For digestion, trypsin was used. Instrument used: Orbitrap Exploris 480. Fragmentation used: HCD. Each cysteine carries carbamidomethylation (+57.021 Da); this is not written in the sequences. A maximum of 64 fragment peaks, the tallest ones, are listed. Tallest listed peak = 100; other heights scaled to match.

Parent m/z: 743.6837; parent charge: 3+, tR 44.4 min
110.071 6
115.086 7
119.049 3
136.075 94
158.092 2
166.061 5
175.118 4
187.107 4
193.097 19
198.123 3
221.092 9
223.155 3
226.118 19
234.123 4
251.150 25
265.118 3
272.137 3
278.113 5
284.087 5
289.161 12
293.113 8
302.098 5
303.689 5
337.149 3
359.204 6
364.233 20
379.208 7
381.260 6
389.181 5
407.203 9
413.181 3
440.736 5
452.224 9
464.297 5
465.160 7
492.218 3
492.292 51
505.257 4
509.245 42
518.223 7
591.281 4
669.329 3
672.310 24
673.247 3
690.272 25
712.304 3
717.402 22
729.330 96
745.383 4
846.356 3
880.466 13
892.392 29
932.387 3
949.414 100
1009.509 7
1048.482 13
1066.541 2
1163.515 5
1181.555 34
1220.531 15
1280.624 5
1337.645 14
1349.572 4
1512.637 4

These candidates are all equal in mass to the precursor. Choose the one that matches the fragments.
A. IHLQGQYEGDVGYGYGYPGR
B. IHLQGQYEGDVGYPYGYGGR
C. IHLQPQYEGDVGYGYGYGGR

IHLQPQYEGDVGYGYGYGGR, candidate C. Tally of matched b and y ions: 4 for A, 8 for B and 27 for C.

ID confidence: near certain
Fragment annotation:
175.12 y1
289.16 y3
452.22 y4
509.25 y5
672.31 y6
729.33 y7
892.39 y8
949.41 y9
1048.48 y10
1163.52 y11
1220.53 y12
1349.57 y13
1512.64 y14
251.15 b2
364.23 b3
492.29 b4
717.40 b6
359.20 b6^2+
880.47 b7
440.74 b7^2+
1009.51 b8
505.26 b8^2+
1181.56 b10
591.28 b10^2+
1280.62 b11
1337.65 b12
669.33 b12^2+
158.09 y1-NH3
272.14 y3-NH3
492.22 y5-NH3
712.30 y7-NH3
932.39 y9-NH3
223.16 a2
464.30 a4
193.10 int. GY-CO
198.12 int. QP-CO
221.09 int. GY
226.12 int. QP
265.12 int. YE-CO
278.11 int. GYG
284.09 int. EGD-H2O
293.11 int. YE
302.10 int. EGD
379.21 int. HLQ
389.18 int. PQY
465.16 int. YEGD
518.22 int. PQYE
690.27 int. PQYEGD
110.07 imm. H
136.08 imm. Y